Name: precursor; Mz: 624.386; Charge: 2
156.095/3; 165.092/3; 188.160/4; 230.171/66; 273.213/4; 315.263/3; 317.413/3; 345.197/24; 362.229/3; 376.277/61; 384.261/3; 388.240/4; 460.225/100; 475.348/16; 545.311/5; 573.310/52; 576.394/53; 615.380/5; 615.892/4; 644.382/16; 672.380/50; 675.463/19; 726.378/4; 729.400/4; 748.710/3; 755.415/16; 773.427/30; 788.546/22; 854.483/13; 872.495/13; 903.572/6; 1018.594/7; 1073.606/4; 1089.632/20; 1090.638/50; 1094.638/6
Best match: [+229.1629]-DDLVTVK[+229.1629]
Match probability: 0.99
Modifications: a TMT 6/10/11-plex tag on the N-terminus and a TMT 6/10/11-plex tag on K7; Formula: C50[13C]8H100N10[15N]2O17; Calculated monoisotopic mass: 1246.7538 Da; Explained intensity: 81%; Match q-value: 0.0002; Source protein: Dihydrolipoyllysine-residue succinyltransferase component of 2-oxoglutarate dehydrogenase complex, mitochondrial (DLST, P36957); Taxon: Homo sapiens; Neutral mass: 1246.757 Da; Order taken from the database: none
Peak assignments: 230.171 -> whole tag | 345.197 -> b1 | 376.277 -> y1 | 460.225 -> b2 | 475.348 -> y2 | 545.311 -> a3 | 573.310 -> b3 | 576.394 -> y3 | 615.380 -> parent-H2O 2+ | 644.382 -> a4 | 672.380 -> b4 | 675.463 -> y4 | 755.415 -> b5-H2O | 773.427 -> b5 | 788.546 -> y5 | 854.483 -> b6-H2O | 872.495 -> b6 | 903.572 -> y6

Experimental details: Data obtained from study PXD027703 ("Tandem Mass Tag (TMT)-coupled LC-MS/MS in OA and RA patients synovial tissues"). Material from Homo sapiens was analysed. The sample: run type: fraction series; material: synovial tissue; mixed groups: rheumatoid arthritis pools and osteoarthritis pools; extract: high pH reversed-phase peptide fraction. For digestion, trypsin was used. Acquired on Q Exactive with HCD.